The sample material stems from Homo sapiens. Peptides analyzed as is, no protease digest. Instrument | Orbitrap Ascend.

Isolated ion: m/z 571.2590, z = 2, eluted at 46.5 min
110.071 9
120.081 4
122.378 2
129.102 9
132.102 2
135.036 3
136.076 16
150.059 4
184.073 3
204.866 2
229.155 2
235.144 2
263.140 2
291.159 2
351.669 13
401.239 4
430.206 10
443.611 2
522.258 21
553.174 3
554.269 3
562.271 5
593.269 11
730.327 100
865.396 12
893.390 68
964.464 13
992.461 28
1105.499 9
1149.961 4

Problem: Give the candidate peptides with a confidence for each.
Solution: {"SRADYHYVM": "99%"}

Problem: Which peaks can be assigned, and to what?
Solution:
730.327: b6
893.390: b7
992.461: b8
136.076: Imm-Y
964.464: a8
865.396: a7
593.269: b5
430.206: b4
110.071: Imm-H
150.059: y1
263.140: int(YV)
235.144: int(YV-28)

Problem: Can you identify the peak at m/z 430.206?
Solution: m/z 430.206 is b4: the first 4 residues (SRAD), charge 1+.